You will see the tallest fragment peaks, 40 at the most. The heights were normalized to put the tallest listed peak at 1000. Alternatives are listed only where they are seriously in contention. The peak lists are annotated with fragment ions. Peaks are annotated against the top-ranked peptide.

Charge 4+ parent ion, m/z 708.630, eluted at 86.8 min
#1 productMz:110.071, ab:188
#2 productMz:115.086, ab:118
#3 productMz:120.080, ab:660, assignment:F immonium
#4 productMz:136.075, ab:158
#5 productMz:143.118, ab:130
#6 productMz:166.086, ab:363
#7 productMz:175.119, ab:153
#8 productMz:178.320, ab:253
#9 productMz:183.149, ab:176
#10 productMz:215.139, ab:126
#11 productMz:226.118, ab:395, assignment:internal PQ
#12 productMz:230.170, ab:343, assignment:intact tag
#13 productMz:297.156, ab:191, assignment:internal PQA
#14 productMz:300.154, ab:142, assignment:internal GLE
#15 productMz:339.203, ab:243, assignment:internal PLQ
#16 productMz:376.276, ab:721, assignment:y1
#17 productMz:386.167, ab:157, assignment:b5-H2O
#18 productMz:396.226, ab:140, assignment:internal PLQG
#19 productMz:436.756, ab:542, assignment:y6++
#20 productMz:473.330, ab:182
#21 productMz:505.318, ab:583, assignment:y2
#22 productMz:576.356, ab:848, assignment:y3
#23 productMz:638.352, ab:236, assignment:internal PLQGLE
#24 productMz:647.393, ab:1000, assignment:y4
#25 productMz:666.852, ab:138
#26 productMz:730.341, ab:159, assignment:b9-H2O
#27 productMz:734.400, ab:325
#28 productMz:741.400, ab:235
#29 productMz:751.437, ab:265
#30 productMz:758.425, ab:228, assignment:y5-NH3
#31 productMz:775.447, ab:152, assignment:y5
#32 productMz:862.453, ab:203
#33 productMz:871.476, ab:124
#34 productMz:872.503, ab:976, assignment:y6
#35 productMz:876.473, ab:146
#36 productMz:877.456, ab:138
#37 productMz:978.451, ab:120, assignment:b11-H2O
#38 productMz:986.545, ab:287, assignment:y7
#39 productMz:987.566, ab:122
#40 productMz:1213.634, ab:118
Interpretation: SSGTASSVAFTPLQGLEIVNPQAAEK(tmt) - 0.90
Modified residues: a TMT 6/10/11-plex tag on K26
Theoretical neutral mass: 2830.4915 Da
Matched intensity: 69%
Protein: U4/U6 small nuclear ribonucleoprotein Prp31 (PRPF31, Q8WWY3)
Location: 445-470
Measured neutral mass: 2830.491 Da
Order not shown by the fragments: S1-V19

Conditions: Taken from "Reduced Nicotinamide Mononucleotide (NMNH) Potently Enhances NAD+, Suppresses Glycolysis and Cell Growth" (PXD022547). Taxonomy: Homo sapiens. Sample conditions: material: cultured cells. Protease used: trypsin. Fragmentation: HCD; instrument: Orbitrap Fusion Lumos.